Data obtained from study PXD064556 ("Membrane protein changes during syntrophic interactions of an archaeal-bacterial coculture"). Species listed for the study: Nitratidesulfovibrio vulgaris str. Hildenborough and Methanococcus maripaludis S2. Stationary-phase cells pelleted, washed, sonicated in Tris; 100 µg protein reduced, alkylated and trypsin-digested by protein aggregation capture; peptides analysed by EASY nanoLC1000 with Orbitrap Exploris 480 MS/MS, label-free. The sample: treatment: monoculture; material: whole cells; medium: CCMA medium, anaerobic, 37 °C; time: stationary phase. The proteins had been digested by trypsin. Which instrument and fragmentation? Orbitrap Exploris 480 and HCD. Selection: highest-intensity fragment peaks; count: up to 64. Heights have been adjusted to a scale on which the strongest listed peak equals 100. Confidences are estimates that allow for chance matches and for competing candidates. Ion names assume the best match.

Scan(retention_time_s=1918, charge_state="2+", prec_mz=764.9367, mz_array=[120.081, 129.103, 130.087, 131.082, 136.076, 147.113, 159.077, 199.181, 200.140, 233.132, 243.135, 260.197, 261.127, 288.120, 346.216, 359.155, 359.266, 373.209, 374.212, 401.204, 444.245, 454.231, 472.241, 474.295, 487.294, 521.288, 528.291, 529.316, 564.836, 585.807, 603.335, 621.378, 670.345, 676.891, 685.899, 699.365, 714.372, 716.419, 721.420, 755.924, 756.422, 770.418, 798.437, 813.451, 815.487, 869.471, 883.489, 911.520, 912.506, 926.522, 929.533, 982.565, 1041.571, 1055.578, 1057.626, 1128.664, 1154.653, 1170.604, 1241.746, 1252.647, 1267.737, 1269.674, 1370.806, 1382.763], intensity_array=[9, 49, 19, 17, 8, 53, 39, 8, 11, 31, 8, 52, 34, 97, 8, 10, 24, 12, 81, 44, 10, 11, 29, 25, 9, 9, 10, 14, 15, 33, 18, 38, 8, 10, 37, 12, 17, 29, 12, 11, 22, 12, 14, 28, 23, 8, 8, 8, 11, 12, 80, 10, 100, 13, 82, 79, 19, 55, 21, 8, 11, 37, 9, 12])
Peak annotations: 147.11 is y(1) | 260.20 is y(2) | 359.27 is y(3) | 474.30 is y(4) | 603.34 is y(5) | 716.42 is y(6) | 815.49 is y(7) | 929.53 is y(8) | 1057.63 is y(9) | 529.32 is y(9)^2+ | 1128.66 is y(10) | 564.84 is y(10)^2+ | 1241.75 is y(11) | 621.38 is y(11)^2+ | 685.90 is y(12)^2+ | 721.42 is y(13)^2+ | 159.08 is b(2) | 288.12 is b(3) | 401.20 is b(4) | 472.24 is b(5) | 714.37 is b(7) | 813.45 is b(8) | 926.52 is b(9) | 1055.58 is b(10) | 528.29 is b(10)^2+ | 1170.60 is b(11) | 585.81 is b(11)^2+ | 1269.67 is b(12) | 1382.76 is b(13) | 129.10 is y(1)-H2O | 130.09 is y(1)-NH3 | 911.52 is y(8)-H2O | 912.51 is y(8)-NH3 | 676.89 is y(12)-H2O^2+ | 454.23 is b(5)-H2O | 1252.65 is b(12)-NH3 | 131.08 is a(2) | 373.21 is a(4) | 444.25 is a(5) | 755.92 is precursor-H2O^2+ | 756.42 is precursor-NH3^2+ | 200.14 is internal AK | 243.14 is internal EL
Best hit: SAELAKNVLEDVIK
Posterior probability: 0.99
Runners-up: none
Matched intensity: 75%; Bonds covered: 13 of 13; Protein: Cell division protein FtsZ (ftsz2, Q6LX52)